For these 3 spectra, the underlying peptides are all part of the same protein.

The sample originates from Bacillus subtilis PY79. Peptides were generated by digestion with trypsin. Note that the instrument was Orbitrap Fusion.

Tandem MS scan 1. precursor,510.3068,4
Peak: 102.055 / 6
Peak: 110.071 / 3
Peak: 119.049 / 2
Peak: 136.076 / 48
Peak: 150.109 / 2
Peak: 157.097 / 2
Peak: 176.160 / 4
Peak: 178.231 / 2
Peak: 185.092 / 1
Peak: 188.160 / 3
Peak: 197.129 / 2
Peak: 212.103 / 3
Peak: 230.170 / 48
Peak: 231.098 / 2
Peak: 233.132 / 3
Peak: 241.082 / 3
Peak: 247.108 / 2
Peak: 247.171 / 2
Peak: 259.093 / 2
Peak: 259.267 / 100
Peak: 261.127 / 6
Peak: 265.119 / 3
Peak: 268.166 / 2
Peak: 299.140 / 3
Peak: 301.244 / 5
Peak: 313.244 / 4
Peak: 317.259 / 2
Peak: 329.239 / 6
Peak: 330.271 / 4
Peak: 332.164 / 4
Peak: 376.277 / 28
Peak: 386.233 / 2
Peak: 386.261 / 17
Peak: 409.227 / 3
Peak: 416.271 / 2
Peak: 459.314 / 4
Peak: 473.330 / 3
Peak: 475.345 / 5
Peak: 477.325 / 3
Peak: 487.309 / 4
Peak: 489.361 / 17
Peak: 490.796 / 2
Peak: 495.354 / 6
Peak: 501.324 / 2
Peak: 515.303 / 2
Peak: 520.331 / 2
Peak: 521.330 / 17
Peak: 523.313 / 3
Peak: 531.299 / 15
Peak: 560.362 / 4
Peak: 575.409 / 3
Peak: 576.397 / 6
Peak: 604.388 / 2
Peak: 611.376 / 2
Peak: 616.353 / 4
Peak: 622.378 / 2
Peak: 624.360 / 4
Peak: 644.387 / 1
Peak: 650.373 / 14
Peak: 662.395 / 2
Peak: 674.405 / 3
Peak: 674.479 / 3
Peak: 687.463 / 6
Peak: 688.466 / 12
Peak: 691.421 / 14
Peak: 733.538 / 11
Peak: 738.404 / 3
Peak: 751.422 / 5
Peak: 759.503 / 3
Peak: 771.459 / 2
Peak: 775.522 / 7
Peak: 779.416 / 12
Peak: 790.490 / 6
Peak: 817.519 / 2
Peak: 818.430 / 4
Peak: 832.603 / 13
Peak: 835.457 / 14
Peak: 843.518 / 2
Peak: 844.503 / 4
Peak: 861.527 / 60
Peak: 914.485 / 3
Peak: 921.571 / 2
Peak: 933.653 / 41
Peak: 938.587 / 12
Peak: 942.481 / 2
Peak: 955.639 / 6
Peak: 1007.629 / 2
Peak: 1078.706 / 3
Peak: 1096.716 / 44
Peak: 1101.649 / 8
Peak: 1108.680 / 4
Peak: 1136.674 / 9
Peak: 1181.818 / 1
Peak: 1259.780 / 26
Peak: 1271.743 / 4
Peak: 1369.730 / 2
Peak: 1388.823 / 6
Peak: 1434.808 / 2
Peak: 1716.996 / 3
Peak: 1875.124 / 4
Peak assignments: 102.055 E immonium, 136.076 Y immonium, 230.170 cleaved tag, 376.277 y1+, 521.330 b2+, 616.353 internal K(tmt)EE, 622.378 a3+, 650.373 b3+, 733.538 y2+, 751.422 a4+, 779.416 b4+, 832.603 y3+, 914.485 a5+, 933.653 y4+, 942.481 b5+, 1078.706 y5-H2O+, 1096.716 y5+, 1259.780 y6+, 1388.823 y7+, 1875.124 y9+
Interpretation: YK(tmt)EEYYTVK(tmt)K(tmt) [highly likely, 90%]

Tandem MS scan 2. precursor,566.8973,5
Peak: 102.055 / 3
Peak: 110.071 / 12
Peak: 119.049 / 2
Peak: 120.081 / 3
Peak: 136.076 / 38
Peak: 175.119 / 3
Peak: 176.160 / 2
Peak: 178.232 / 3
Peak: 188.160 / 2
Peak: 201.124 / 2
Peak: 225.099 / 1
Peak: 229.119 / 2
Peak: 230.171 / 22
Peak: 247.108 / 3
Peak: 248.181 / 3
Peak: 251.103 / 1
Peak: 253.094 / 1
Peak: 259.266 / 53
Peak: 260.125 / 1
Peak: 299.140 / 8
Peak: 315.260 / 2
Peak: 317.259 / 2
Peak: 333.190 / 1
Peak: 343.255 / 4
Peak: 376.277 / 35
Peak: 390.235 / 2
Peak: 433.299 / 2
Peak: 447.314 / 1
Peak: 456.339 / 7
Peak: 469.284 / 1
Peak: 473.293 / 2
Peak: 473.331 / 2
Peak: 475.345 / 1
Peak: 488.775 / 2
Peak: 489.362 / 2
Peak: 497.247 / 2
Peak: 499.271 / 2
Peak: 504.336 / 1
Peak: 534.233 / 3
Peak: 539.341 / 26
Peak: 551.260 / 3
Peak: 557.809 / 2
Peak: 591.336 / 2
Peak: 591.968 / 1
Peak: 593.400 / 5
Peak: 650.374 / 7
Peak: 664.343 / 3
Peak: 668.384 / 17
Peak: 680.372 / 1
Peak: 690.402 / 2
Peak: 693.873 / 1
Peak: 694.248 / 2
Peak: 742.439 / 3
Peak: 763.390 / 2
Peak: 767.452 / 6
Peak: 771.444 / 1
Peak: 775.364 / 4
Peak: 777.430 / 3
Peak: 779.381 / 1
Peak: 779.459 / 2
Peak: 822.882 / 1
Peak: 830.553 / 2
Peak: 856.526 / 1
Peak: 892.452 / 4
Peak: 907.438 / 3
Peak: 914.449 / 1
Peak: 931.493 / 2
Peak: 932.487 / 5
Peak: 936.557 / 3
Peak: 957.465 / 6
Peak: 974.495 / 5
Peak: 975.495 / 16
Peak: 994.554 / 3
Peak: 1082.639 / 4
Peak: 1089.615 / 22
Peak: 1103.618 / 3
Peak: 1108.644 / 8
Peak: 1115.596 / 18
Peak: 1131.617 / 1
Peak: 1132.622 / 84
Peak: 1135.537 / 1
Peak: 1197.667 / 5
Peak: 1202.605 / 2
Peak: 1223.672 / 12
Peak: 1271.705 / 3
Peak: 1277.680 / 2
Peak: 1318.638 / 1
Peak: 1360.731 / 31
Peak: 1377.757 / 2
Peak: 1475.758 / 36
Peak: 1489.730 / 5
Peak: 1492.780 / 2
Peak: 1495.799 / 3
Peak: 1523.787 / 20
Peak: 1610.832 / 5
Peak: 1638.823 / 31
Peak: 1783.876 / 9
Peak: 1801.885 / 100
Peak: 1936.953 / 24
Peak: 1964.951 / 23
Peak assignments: 102.055 E immonium, 110.071 H immonium, 136.076 Y immonium, 230.171 cleaved tag, 299.140 a2+, 376.277 y1+, 539.341 y2+, 650.374 y3-H2O+, 668.384 y3+, 694.248 b5+, 767.452 y4+, 830.553 internal DK(tmt)K(tmt), 1495.799 a8+, 1523.787 b8+, 1783.876 b10-H2O+, 1801.885 b10+, 1936.953 a11+, 1964.951 b11+
Interpretation: YYDHDK(tmt)K(tmt)DYDYVVEYK(tmt) [almost certain, 99%]

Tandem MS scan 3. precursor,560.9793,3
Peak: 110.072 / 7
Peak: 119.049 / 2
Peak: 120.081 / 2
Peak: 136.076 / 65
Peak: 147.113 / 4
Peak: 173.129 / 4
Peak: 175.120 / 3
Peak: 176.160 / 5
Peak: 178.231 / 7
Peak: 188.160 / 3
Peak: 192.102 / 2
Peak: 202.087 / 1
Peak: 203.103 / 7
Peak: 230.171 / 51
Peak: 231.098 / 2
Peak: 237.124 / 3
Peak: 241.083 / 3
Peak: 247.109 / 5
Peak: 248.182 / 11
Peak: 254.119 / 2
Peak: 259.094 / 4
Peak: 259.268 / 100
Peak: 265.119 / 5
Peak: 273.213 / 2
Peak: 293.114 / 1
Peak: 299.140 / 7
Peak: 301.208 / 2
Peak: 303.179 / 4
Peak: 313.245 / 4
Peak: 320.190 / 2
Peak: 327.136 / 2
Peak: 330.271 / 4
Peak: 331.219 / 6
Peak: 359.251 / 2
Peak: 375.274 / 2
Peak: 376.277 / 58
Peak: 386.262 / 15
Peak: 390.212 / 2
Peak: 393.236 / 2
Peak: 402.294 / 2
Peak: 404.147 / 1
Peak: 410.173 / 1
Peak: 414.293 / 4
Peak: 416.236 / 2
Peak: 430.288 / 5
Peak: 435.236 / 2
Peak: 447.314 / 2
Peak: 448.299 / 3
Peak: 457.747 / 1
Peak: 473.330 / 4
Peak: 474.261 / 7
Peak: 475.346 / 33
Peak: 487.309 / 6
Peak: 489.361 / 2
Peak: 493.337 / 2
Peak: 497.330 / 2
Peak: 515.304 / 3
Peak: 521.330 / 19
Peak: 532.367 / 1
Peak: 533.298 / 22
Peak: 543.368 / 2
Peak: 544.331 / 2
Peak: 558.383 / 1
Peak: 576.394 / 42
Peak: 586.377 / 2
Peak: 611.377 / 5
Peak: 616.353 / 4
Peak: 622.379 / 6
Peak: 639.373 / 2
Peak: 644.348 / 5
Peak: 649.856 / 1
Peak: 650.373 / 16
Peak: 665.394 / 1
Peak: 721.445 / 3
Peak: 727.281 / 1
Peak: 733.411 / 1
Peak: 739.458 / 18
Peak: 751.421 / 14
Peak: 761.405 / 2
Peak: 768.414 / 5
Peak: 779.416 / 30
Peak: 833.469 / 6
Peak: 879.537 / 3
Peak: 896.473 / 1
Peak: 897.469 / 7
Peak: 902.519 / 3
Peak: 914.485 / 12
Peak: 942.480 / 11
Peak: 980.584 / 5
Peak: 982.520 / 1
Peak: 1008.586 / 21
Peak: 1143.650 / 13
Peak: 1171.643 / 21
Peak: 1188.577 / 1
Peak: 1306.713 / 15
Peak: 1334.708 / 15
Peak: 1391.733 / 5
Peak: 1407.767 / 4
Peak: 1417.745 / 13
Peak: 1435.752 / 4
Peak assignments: 136.076 Y immonium, 230.171 cleaved tag, 359.251 y1-NH3+, 376.277 y1+, 390.212 b4++, 475.346 y2+, 493.337 a2+, 521.330 b2+, 558.383 y3-H2O+, 576.394 y3+, 616.353 internal K(tmt)EE, 622.379 a3+, 650.373 b3+, 721.445 y4-H2O+, 739.458 y4+, 751.421 a4+, 761.405 b4-H2O+, 779.416 b4+, 902.519 y5+, 914.485 a5+, 942.480 b5+, 1188.577 b7-H2O+
Interpretation: YK(tmt)EEYYTVK(tmt) [almost certain, 99%]

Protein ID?
Spore coat protein C (cotC, P07790).

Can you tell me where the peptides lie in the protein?
YKEEYYTVK (7-15), YKEEYYTVKK (7-16), YYDHDKKDYDYVVEYK (45-60).

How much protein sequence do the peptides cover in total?
Coverage = 26/66 residues = 39%.